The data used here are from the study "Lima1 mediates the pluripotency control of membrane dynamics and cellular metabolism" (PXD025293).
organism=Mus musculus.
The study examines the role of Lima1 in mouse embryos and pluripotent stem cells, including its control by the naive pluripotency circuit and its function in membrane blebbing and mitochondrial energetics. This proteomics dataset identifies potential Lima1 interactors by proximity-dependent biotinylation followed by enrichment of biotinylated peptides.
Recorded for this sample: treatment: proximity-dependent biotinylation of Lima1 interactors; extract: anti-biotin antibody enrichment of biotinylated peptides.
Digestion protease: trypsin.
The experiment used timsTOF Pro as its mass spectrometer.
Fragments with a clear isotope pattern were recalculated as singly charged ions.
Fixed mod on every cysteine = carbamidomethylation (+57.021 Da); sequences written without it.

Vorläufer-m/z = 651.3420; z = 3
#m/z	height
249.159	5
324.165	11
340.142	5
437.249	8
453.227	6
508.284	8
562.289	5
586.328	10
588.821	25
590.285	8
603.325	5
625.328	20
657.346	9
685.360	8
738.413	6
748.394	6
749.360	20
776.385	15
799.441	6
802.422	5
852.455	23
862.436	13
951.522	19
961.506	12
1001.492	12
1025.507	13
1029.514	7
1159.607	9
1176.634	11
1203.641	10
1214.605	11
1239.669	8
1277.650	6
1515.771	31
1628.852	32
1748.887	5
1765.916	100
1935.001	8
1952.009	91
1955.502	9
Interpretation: SVHIAMHPQVNIYSVTR 0.99
Modifications: none
Elemental formula: C86H138N26O24S
Intensity explained: 75%
Protein: Fascin (Fscn1, Q61553)
Residues: 133-149
Observed mass: 1951.004 Da
Cleavage: one end was not made by the enzyme
Residues whose order the peaks leave open: S1-V2, P8-Q9, Y13-R17
Ion assignments: y(15) 1765.916; p 1952.009; y(14) 1628.852; y(13) 1515.771; y(10)^2+ 588.821; y(7) 852.455; y(5) 625.328; y(8) 951.522; b(7) 776.385; b(9) 1001.492; y(10) 1176.634; b(3) 324.165; b(11) 1214.605; y(10)-17 1159.607; y(11)^2+ 657.346; b(4) 437.249; b(5) 508.284; a(7) 748.394; y(6) 738.413; internal HIAM 453.227; y(15)-17 1748.887; internal AMH 340.142